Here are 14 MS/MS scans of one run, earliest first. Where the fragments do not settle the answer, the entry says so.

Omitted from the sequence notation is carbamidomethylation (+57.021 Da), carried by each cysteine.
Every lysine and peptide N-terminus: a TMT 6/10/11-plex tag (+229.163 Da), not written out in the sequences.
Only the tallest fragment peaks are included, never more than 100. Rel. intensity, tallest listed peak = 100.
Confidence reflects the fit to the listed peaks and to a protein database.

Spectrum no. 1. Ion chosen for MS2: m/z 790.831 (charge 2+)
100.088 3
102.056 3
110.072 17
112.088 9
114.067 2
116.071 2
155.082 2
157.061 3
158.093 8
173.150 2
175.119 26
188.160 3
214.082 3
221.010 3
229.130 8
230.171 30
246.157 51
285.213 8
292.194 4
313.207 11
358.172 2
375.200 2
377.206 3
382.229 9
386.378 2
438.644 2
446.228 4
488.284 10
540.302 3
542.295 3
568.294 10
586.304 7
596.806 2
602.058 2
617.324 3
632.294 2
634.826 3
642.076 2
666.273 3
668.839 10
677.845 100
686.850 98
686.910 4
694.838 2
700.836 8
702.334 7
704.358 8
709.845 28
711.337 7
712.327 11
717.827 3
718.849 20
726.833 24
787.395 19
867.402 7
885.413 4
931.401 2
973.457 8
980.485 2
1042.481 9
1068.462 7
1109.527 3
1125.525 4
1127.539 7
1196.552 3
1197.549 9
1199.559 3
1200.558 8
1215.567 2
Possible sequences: {"M[Oxidation]S[Phospho]ADM[Oxidation]SEIEAR": "99%"}
Formula: C56[13C]4H103N15[15N]O27PS2; Calculated monoisotopic mass: 1579.6462 Da; Bonds covered: 7 of 10; Order not fixed by the main ion series: S2-M5
Fragment annotation: y1 +R at 175.12, y2 +A at 246.16, y3 +E at 375.20, y4 +I at 488.28, y5 +E at 617.32, y6 +S at 704.36, b1 +M[Oxidation] at 377.21, y1-NH3 at 158.09, y2-NH3 at 229.13, y3-NH3 at 358.17, y7-CH4SO at 787.40, y9-CH4SO at 973.46, b2-H3PO4 at 446.23, b4-H3PO4 at 632.29, b4-CH4SO at 666.27, E immonium at 102.06, R-NH3 immonium at 112.09, cleaved tag at 230.17

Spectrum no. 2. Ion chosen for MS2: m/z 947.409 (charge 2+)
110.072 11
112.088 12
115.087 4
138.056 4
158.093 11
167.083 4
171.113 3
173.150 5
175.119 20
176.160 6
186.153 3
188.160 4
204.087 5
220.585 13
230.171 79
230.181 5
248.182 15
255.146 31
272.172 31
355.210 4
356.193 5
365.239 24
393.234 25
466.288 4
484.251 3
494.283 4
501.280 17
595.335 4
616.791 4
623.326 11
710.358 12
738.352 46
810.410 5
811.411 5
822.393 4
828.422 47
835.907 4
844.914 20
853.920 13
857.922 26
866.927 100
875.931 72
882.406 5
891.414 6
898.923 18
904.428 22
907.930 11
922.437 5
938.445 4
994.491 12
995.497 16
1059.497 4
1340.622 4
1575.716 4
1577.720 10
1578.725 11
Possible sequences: {"YTEDM[Oxidation]T[Phospho]PTEQTPR": "99%"}
Formula: C73[13C]4H122N18[15N]O32PS; Calculated monoisotopic mass: 1892.8066 Da; Bonds covered: 8 of 12; Order not fixed by the main ion series: M5-T6, P7-E9, Q10-T11
Fragment annotation: y1 +R at 175.12, y2 +P at 272.17, y4 +QT at 501.28, y7 +PTE at 828.42, b1 +Y at 393.23, b2 +T at 494.28, b3 +E at 623.33, b4 +D at 738.35, y1-NH3 at 158.09, y2-NH3 at 255.15, y3-H2O at 355.21, y3-NH3 at 356.19, y4-NH3 at 484.25, y7-H2O at 810.41, a1 at 365.24, a2 at 466.29, a3 at 595.34, a4 at 710.36, R-NH3 immonium at 112.09, cleaved tag at 230.17

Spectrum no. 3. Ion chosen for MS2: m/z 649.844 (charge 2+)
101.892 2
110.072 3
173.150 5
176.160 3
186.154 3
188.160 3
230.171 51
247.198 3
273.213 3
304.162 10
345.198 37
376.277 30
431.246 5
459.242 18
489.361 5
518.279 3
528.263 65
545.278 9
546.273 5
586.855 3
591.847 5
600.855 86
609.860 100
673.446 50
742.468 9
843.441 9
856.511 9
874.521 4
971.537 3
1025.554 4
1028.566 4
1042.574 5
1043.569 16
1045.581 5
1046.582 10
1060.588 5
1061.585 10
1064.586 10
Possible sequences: {"DNS[Phospho]PSLK": "98%"}
Formula: C47[13C]8H94N11[15N]2O20P; Calculated monoisotopic mass: 1297.6685 Da; Bonds covered: 5 of 6; Order not fixed by the main ion series: P4-S5
Fragment annotation: y1 +K at 376.28, y2 +L at 489.36, y4 +PS at 673.45, b1 +D at 345.20, b2 +N at 459.24, y5-H3PO4 at 742.47, y6-H3PO4 at 856.51, b3-H3PO4 at 528.26, a2 at 431.25, precursor-H3PO4++ at 600.86, cleaved tag at 230.17

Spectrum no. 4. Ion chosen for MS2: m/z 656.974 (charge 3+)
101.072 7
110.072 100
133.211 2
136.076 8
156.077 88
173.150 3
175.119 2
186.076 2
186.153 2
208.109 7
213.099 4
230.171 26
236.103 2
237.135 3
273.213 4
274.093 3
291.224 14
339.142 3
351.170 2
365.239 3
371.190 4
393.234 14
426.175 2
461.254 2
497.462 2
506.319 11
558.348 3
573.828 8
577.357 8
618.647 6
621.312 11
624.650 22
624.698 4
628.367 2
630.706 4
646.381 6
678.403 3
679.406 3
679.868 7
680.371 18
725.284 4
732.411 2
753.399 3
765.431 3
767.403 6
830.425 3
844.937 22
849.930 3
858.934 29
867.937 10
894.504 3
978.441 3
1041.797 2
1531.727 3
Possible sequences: {"YLATSQPRPDSS[Phospho]GSGH": "45%", "YLATSQPRPDSSGS[Phospho]GH": "35%", "YLATSQPRPDS[Phospho]SGSGH": "20%"}
Fragment annotation (top candidate): y1 +H at 156.08, y2 +G at 213.10, b1 +Y at 393.23, b2 +L at 506.32, b3 +A at 577.36, b4 +T at 678.40, b5 +S at 765.43, b8++ +QPR at 573.83, b10++ +PD at 679.87, y4-H2O at 339.14, y5-H3PO4 at 426.18, y8-H3PO4 at 725.28, y10-H3PO4 at 978.44, a1 at 365.24, Q immonium at 101.07, H immonium at 110.07, Y immonium at 136.08, cleaved tag at 230.17

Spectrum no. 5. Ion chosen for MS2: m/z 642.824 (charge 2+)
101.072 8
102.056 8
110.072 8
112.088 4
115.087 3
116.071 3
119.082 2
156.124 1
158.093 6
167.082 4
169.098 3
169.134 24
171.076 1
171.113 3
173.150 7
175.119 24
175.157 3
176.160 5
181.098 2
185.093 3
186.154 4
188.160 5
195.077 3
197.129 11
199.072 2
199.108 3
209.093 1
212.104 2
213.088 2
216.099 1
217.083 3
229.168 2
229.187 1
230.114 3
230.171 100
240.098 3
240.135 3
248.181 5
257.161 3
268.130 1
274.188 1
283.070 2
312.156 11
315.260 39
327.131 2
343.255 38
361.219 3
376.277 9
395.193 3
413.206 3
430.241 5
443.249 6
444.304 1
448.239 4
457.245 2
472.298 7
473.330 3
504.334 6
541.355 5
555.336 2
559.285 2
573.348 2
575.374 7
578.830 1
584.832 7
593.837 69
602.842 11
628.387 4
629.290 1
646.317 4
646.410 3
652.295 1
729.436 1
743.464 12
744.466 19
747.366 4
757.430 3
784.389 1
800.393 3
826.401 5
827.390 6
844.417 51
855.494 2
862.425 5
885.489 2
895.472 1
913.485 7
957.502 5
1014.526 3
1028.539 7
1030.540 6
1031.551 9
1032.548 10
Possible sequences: {"LPTSES[Phospho]SVR": "90%", "LPTSESS[Phospho]VR": "10%"}
Formula: C48[13C]4H91N13[15N]O21P; Calculated monoisotopic mass: 1283.6325 Da; Bonds covered: 7 of 8; Order not fixed by the main ion series: P2-T3
Fragment annotation (top candidate): y1 +R at 175.12, y2 +V at 274.19, y3 +S at 361.22, b1 +L at 343.26, b3 +PT at 541.36, b4 +S at 628.39, b5 +E at 757.43, y1-NH3 at 158.09, y2-NH3 at 257.16, y4-H3PO4 at 430.24, y5-H3PO4 at 559.29, y6-H3PO4 at 646.32, y7-H3PO4 at 747.37, y8-H3PO4 at 844.42, b7-H3PO4 at 913.49, a1 at 315.26, a5 at 729.44, precursor-H3PO4++ at 593.84, E immonium at 102.06, R-NH3 immonium at 112.09, cleaved tag at 230.17

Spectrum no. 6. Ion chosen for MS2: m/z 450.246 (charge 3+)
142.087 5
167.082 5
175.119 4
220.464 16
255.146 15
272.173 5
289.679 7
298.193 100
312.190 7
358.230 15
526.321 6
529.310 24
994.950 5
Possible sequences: {"QVS[Phospho]PVASVPR": "99%"}
Formula: C53[13C]4H99N15[15N]O19P; Calculated monoisotopic mass: 1347.7115 Da; Bonds covered: 4 of 9; Order not fixed by the main ion series: V2-V5, A6-V8
Fragment annotation: y1 +R at 175.12, y2 +P at 272.17, y5 +ASV at 529.31, b1 +Q at 358.23, y2-NH3 at 255.15, b3-H3PO4 at 526.32

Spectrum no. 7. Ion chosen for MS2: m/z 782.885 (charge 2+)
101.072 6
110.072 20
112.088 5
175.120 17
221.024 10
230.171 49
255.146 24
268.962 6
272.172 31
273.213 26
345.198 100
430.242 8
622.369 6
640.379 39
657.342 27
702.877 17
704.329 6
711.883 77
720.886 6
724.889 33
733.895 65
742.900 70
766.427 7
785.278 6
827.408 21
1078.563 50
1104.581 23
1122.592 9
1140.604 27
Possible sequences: {"DPSQTS[Phospho]PLGTPR": "90%", "DPSQT[Phospho]SPLGTPR": "5%"}
Formula: C60[13C]4H107N17[15N]O25P; Calculated monoisotopic mass: 1563.7497 Da; Bonds covered: 6 of 11; Order not fixed by the main ion series: P2-Q4, T5-S6, P7-L8, G9-T10
Fragment annotation (top candidate): y1 +R at 175.12, y2 +P at 272.17, y4 +GT at 430.24, y6 +PL at 640.38, b1 +D at 345.20, b4 +PSQ at 657.34, y2-NH3 at 255.15, y6-H2O at 622.37, y11-H3PO4 at 1122.59, b6-H3PO4 at 827.41, precursor-H3PO4++ at 733.90, Q immonium at 101.07, R-NH3 immonium at 112.09, cleaved tag at 230.17

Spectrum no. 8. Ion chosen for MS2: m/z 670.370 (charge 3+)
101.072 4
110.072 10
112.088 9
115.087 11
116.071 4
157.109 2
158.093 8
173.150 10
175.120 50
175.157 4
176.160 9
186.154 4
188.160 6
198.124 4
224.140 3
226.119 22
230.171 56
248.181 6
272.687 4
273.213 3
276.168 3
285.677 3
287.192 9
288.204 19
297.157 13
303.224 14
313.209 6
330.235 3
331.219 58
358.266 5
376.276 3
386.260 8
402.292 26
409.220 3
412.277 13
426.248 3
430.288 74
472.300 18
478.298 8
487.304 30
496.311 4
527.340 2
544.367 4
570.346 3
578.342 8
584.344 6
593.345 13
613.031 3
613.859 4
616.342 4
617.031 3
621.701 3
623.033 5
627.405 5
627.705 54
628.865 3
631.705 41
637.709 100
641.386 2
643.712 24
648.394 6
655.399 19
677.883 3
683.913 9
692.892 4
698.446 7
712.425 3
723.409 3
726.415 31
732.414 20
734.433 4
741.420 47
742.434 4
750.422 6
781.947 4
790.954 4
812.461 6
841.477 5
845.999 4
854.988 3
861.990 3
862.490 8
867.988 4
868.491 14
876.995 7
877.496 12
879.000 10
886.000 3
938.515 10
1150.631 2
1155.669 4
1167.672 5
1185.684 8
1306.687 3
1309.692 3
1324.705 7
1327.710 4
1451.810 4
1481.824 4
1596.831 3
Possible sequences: {"TVPQAPDKATSS[Phospho]LR": "65%", "TVPQAPDKATS[Phospho]SLR": "30%", "TVPQAPDKAT[Phospho]SSLR": "5%"}
Fragment annotation (top candidate): y1 +R at 175.12, y2 +L at 288.20, b1 +T at 331.22, b2 +V at 430.29, b3 +P at 527.34, b4 +Q at 655.40, b7 +APD at 938.52, b8++ +K at 648.39, b9++ +A at 683.91, b10++ +T at 734.43, y1-H2O at 157.11, y1-NH3 at 158.09, y6-H3PO4 at 616.34, y7-H3PO4++ at 487.30, y9-H3PO4 at 1185.68, y9-H3PO4++ at 593.35, y10-H3PO4++ at 628.87, y11-H3PO4++ at 692.89, y12-H3PO4 at 1481.82, y12-H3PO4++ at 741.42, y13-H3PO4++ at 790.95, b2-H2O at 412.28, b12-H3PO4++ at 812.46, a1 at 303.22, a2 at 402.29, a4 at 627.41, precursor-H3PO4+++ at 637.71, int. PQ-CO at 198.12, int. PQ at 226.12, int. PQA at 297.16, int. PDK at 570.35, int. APDK at 641.39, int. PDKAT at 742.43, Q immonium at 101.07, R-NH3 immonium at 112.09, cleaved tag at 230.17

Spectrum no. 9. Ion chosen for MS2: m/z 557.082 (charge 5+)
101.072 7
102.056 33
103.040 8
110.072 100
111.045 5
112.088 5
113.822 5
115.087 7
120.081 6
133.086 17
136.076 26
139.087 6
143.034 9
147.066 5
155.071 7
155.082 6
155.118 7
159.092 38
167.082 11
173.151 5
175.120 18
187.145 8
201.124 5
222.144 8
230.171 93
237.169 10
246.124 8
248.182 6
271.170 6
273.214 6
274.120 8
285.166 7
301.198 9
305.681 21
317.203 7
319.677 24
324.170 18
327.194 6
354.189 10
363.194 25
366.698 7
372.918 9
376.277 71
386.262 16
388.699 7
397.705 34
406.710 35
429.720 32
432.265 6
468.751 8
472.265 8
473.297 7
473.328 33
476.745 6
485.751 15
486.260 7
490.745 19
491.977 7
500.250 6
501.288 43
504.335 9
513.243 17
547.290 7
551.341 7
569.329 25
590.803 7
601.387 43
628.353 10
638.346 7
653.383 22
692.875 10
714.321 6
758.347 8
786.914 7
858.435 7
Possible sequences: {"SPSHSSWLSTEGGRDSIQS[Phospho]PK": "50%", "SPSHSS[Phospho]WLSTEGGRDSIQSPK": "25%", "SPSHS[Phospho]SWLSTEGGRDSIQSPK": "15%", "SPSHSSWLSTEGGRDS[Phospho]IQSPK": "5%"}
Fragment annotation (top candidate): y1 +K at 376.28, y2 +P at 473.33, y2++ at 237.17, b1 +S at 317.20, b3 +PS at 501.29, b4 +H at 638.35, b4++ at 319.68, b5++ +S at 363.19, b6++ +S at 406.71, y10-H3PO4++ at 628.35, y11-H3PO4++ at 692.88, y13-H3PO4++ at 786.91, b5-H2O++ at 354.19, b6-H2O++ at 397.71, b7-H2O++ at 490.75, b8-H2O++ at 547.29, b9-H2O++ at 590.80, a2 at 386.26, a3 at 473.30, int. LS at 201.12, int. SW-CO at 246.12, int. SW at 274.12, Q immonium at 101.07, E immonium at 102.06, H immonium at 110.07, R-NH3 immonium at 112.09, W immonium at 159.09, cleaved tag at 230.17

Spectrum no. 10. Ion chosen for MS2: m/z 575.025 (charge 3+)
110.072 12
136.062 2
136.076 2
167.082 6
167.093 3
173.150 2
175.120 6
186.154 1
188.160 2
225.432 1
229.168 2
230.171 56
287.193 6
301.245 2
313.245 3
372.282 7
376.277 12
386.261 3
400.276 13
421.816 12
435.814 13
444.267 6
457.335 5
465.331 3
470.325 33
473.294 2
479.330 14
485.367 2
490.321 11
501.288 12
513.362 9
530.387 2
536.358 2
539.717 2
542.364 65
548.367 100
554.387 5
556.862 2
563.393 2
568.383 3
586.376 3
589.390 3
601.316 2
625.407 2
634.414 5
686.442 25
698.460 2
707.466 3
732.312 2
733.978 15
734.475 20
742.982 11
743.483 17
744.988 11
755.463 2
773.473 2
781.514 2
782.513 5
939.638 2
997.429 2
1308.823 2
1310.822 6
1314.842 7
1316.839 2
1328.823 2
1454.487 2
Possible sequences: {"GLLKS[Phospho]PVNK": "99%"}
Formula: C67[13C]12H139N15[15N]3O21P; Calculated monoisotopic mass: 1722.0413 Da; Bonds covered: 8 of 8; Order not fixed by the main ion series: none
Fragment annotation: y1 +K at 376.28, y2 +N at 490.32, y3 +V at 589.39, y4 +P at 686.44, b1 +G at 287.19, b2 +L at 400.28, b3 +L at 513.36, b4++ +K at 435.81, y2-NH3 at 473.29, y5-H3PO4 at 755.46, y6-H3PO4++ at 556.86, b5-H3PO4 at 939.64, b5-H3PO4++ at 470.33, b7-H3PO4++ at 568.38, b8-H3PO4++ at 625.41, a2 at 372.28, a3 at 485.37, precursor-H3PO4+++ at 542.36, cleaved tag at 230.17

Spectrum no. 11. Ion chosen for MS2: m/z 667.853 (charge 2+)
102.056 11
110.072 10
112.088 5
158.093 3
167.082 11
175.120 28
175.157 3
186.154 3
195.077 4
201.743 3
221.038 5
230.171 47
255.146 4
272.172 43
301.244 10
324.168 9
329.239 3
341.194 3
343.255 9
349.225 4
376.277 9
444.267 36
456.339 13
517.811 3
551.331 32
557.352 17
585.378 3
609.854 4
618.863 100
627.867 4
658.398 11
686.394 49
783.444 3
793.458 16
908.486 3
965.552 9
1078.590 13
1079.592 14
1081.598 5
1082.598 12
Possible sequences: {"VDLEPIS[Phospho]PR": "99%"}
Formula: C53[13C]4H97N13[15N]O20P; Calculated monoisotopic mass: 1333.6846 Da; Bonds covered: 7 of 8; Order not fixed by the main ion series: I6-S7
Fragment annotation: y1 +R at 175.12, y2 +P at 272.17, b1 +V at 329.24, b2 +D at 444.27, b3 +L at 557.35, b4 +E at 686.39, b5 +P at 783.44, y1-NH3 at 158.09, y2-NH3 at 255.15, y3-H3PO4 at 341.19, y5-H3PO4 at 551.33, y7-H3PO4 at 793.46, y8-H3PO4 at 908.49, b7-H3PO4 at 965.55, a1 at 301.24, a4 at 658.40, precursor-H3PO4++ at 618.86, E immonium at 102.06, R-NH3 immonium at 112.09, cleaved tag at 230.17

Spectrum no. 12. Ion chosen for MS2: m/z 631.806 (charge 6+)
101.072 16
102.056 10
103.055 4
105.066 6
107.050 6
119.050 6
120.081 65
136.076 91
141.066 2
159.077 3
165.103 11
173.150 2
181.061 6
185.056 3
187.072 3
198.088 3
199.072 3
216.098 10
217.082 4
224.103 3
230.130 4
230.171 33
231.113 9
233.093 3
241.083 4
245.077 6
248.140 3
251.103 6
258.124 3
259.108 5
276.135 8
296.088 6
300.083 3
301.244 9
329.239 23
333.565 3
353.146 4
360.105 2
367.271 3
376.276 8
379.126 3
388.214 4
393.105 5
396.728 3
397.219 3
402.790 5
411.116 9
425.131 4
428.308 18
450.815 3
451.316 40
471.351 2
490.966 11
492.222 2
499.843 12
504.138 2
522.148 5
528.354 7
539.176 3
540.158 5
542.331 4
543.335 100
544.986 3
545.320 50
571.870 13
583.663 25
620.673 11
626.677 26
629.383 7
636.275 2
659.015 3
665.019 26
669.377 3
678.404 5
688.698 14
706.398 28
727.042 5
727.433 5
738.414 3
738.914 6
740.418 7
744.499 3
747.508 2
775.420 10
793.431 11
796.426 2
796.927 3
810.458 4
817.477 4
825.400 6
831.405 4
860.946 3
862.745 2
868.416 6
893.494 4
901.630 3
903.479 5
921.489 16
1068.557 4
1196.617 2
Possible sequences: {"VVDYSQFQES[Phospho]DDADEDYGRDSGPPAKK": "90%", "VVDYSQFQESDDADEDY[Phospho]GRDSGPPAKK": "10%"}
Formula: C152[13C]12H249N37[15N]3O60P; Calculated monoisotopic mass: 3784.7714 Da; Bonds covered: 23 of 26; Order not fixed by the main ion series: E9-D11, G18-R19
Fragment annotation (top candidate): y1 +K at 376.28, y2++ +K at 367.27, y3++ +A at 402.79, y4 +P at 901.63, y4++ at 451.32, y5++ +P at 499.84, y5+++ at 333.57, y6++ +G at 528.35, y7++ +S at 571.87, y8++ +D at 629.38, y10+++ +GR at 490.97, y11++ +Y at 817.48, y11+++ at 545.32, y12+++ +D at 583.66, y13+++ +E at 626.68, y14+++ +D at 665.02, y15+++ +A at 688.70, y16+++ +D at 727.04, b1 +V at 329.24, b2 +V at 428.31, b3 +D at 543.34, b4 +Y at 706.40, b5 +S at 793.43, b6 +Q at 921.49, b7 +F at 1068.56, b8 +Q at 1196.62, y10-NH3++ at 727.43, b5-H2O at 775.42, b6-H2O at 903.48, a1 at 301.24, a4 at 678.40, a6 at 893.49, int. DA-CO at 159.08, int. DA at 187.07, int. SQ-H2O at 198.09, int. SQ at 216.10, int. DE-CO at 217.08, int. YS-H2O at 233.09, int. DE at 245.08, int. QF-CO at 248.14, int. YS at 251.10, int. QF at 276.14, int. DED at 360.11, int. DYGR at 492.22, Q immonium at 101.07, E immonium at 102.06, F immonium at 120.08, Y immonium at 136.08, cleaved tag at 230.17

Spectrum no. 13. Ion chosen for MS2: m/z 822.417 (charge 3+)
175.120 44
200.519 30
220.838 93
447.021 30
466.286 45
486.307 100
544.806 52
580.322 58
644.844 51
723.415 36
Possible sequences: {"KENEEAEPSTAPGT[Phospho]PTLR": "90%"}
Formula: C96[13C]8H172N25[15N]2O39P; Calculated monoisotopic mass: 2464.2252 Da; Bonds covered: 5 of 17; Order not fixed by the main ion series: K1-E5, P8-T14, P15-L17
Fragment annotation: y1 +R at 175.12, y4 +PTL at 486.31, b5++ at 544.81, b6++ +A at 580.32, b7++ +E at 644.84, y7-H3PO4 at 723.42

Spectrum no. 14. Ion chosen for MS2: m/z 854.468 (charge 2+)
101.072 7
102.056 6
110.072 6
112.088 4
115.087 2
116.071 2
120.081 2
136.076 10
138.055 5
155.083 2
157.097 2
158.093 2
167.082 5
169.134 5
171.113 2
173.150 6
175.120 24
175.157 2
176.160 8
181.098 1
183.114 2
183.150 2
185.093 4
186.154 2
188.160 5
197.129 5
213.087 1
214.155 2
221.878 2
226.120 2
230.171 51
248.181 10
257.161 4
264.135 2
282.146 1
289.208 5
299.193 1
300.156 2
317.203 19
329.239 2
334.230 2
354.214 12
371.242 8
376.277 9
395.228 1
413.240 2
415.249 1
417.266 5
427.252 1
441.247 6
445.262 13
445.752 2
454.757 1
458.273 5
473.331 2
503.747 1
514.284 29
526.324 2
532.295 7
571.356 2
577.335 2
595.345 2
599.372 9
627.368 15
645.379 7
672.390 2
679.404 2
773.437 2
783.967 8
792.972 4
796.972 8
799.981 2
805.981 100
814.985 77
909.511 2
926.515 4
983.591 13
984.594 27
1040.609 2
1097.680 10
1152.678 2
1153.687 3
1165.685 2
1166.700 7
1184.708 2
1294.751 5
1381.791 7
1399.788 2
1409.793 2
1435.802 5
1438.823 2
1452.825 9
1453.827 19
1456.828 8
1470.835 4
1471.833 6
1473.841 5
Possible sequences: {"SQSLPT[Phospho]TLLSPVR": "45%", "SQS[Phospho]LPTTLLSPVR": "40%", "SQSLPTT[Phospho]LLSPVR": "15%"}
Fragment annotation (top candidate): y1 +R at 175.12, y3 +PV at 371.24, y4 +S at 458.27, y5 +L at 571.36, b1 +S at 317.20, b2 +Q at 445.26, b3 +S at 532.30, b4 +L at 645.38, y1-NH3 at 158.09, y2-NH3 at 257.16, y3-NH3 at 354.21, y4-NH3 at 441.25, b2-H2O at 427.25, b3-H2O at 514.28, b4-H2O at 627.37, b7-H3PO4 at 926.52, b9-H3PO4 at 1152.68, a1 at 289.21, a2 at 417.27, Q immonium at 101.07, R-NH3 immonium at 112.09, cleaved tag at 230.17

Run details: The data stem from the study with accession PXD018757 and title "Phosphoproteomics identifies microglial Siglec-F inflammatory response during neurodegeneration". Taxonomy: Mus musculus. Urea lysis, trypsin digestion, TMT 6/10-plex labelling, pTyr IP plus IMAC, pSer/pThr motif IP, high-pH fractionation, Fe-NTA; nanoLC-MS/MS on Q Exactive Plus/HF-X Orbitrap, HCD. Recorded for this sample: method: TMT labelled, phosphopeptide enrichment, LC-MS/MS. Cleavage enzyme: trypsin. For these spectra the fragmentation method was HCD.